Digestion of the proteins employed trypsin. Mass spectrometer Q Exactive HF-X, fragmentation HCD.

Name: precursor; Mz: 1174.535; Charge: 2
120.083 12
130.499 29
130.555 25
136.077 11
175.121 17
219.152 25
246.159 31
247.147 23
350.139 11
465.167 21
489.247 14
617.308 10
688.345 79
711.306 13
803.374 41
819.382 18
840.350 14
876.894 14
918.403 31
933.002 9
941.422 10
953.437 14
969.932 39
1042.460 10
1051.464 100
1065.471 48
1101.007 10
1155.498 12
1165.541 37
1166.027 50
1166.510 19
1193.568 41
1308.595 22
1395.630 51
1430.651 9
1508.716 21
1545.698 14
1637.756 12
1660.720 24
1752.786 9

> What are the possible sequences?
FVYGEDELSDKFDDAQNEAR
Confidence: 0.99

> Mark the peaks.
immonium F	120.083
immonium Y	136.077
y_1	175.121
a_2	219.152
y_2	246.159
b_2	247.147
int(YGE)	350.139
int(YGED)	465.167
y_4	489.247
y_5	617.308
y_6	688.345
b_6	711.306
y_7	803.374
y_14^2+	819.382
b_7	840.350
y_15^2+	876.894
y_8	918.403
y_16^2+	941.422
b_8	953.437
y_17^2+	969.932
y_18-H2O^2+	1042.460
y_18^2+	1051.464
y_9	1065.471
y_19^2+	1101.007
b_10	1155.498
prec-NH3^2+	1166.027
y_10	1193.568
y_11	1308.595
y_12	1395.630
b_12	1430.651
y_13	1508.716
b_13	1545.698
y_14	1637.756
b_14	1660.720
y_15	1752.786

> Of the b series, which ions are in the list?
b2, b6, b7, b8, b10, b12, b13 and b14.